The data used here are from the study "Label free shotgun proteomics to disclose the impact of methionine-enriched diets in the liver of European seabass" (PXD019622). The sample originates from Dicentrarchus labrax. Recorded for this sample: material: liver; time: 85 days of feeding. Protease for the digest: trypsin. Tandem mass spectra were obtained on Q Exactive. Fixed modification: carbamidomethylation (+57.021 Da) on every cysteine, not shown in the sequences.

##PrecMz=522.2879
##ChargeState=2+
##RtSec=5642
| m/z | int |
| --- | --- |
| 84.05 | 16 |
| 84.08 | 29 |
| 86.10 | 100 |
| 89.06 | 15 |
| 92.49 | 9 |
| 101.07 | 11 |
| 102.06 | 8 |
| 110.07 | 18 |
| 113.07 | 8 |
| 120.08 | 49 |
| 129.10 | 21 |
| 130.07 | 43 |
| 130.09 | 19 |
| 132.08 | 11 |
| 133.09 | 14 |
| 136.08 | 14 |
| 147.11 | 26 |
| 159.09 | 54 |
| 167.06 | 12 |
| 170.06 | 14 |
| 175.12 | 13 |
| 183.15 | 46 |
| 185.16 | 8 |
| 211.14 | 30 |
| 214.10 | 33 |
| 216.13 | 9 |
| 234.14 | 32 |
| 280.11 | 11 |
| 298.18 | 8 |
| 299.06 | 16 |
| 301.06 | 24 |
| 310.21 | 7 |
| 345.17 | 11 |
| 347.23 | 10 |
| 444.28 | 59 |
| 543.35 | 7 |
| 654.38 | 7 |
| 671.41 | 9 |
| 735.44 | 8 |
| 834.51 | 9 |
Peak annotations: 147.11 [y1 +K] | 234.14 [y2 +S] | 347.23 [y3 +L] | 444.28 [y4 +P] | 543.35 [y5 +V] | 671.41 [y6 +Q] | 129.10 [y1-18] | 130.09 [y1-17] | 216.13 [y2-18] | 654.38 [y6-17] | 345.17 [a2] | 183.15 [int PL-28] | 211.14 [int PL] | 298.18 [int PLS] | 310.21 [int VPL] | 84.05 [Q-17 immonium] | 84.08 [K-17 immonium] | 86.10 [L/I immonium] | 101.07 [Q immonium] | 159.09 [W immonium]
Peptide candidates: {"WWQVPLSK": "99%"}
Modified residues: none | Theoretical neutral mass: 1042.5600 Da | Mass error: +1.2 ppm | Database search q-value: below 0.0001 | Protein match: Large ribosomal subunit protein bL9m (mrpl9, A0A8P4GTJ6) | Position in protein: 37-44 | Taxon: Dicentrarchus labrax | Neutral mass: 1042.561 Da